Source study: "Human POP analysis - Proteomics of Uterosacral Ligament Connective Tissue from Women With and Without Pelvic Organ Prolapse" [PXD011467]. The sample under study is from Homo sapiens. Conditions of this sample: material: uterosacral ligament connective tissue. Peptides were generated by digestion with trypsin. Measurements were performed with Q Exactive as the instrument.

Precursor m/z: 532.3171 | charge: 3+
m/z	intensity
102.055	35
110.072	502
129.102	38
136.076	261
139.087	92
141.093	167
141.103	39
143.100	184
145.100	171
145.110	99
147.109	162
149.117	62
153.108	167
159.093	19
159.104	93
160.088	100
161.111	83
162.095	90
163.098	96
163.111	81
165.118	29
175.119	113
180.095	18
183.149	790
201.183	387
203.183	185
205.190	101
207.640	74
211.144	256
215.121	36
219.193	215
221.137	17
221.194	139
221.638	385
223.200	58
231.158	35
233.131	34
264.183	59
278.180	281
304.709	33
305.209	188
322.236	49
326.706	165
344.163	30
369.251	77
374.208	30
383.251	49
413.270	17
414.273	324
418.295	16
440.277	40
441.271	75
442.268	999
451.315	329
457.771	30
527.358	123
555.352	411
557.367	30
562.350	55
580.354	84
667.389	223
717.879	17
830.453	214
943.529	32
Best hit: [iTRAQ8plex]-HLPIYSEK[iTRAQ8plex]
Est. probability: 0.99
Other contenders: none close
Molecular formula: C60[13C]14H119N17[15N]2O19
Calculated monoisotopic mass: 1593.9340 Da
Error: -2.8 ppm
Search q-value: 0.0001
From protein: Myosin-11 (MYH11, P35749)
Position in protein: 130-137
Assignments:
ion	m/z
immonium E	102.055
immonium H	110.072
immonium Y	136.076
int. LP-CO	183.149
int. LP	211.144
b1++	221.638
b2++	278.180
tag ion	305.209
b3++	326.706
int. PIY	374.208
b4++	383.251
a1	414.273
b1	442.268
y1	451.315
a2	527.358
b2	555.352
y2-H2O	562.350
y2	580.354
y3	667.389
y4	830.453
y5	943.529